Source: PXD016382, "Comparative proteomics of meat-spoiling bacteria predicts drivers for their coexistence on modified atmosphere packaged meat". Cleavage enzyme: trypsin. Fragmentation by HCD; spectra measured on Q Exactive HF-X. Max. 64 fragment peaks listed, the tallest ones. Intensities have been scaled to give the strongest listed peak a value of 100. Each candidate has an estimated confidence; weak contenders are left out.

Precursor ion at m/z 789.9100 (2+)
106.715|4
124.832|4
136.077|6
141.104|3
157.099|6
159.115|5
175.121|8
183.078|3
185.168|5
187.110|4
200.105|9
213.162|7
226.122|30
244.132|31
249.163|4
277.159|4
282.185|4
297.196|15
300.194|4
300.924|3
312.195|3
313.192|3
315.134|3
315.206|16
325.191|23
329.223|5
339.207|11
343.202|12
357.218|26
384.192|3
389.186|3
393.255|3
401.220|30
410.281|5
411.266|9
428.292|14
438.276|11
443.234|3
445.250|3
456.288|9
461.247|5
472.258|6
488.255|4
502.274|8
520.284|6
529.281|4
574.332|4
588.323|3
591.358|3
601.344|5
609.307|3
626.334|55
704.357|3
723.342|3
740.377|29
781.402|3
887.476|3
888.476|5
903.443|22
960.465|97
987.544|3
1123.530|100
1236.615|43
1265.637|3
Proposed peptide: VGSVLYGYNPGAPER, 99%
Modifications: none; Molecular formula: C71H107N19O22; Calculated mass: 1577.7838 Da; Mass error: +13.7 ppm; Matched intensity: 81%; Cleavages seen: 12 of 14; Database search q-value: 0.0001; Precursor neutral mass: 1577.805 Da; Stretches of unproven order: V1-G2, P13-E14
Peaks accounted for:
m/z 175.121: y1 +R
m/z 401.220: y3 +PE
m/z 472.258: y4 +A
m/z 529.281: y5 +G
m/z 626.334: y6 +P
m/z 740.377: y7 +N
m/z 903.443: y8 +Y
m/z 960.465: y9 +G
m/z 1123.530: y10 +Y
m/z 1236.615: y11 +L
m/z 157.099: b2 +VG
m/z 244.132: b3 +S
m/z 343.202: b4 +V
m/z 456.288: b5 +L
m/z 384.192: y3-NH3
m/z 609.307: y6-NH3
m/z 226.122: b3-H2O
m/z 325.191: b4-H2O
m/z 438.276: b5-H2O
m/z 601.344: b6-H2O
m/z 315.206: a4
m/z 428.292: a5
m/z 781.402: precursor-NH3++
m/z 159.115: int(SV-CO)
m/z 185.168: int(VL-CO)
m/z 187.110: int(SV)
m/z 213.162: int(VL)
m/z 249.163: int(LY-CO)
m/z 277.159: int(LY)
m/z 282.185: int(SVL-H2O)
m/z 300.194: int(SVL)
m/z 357.218: int(GSVL)
m/z 136.077: imm. Y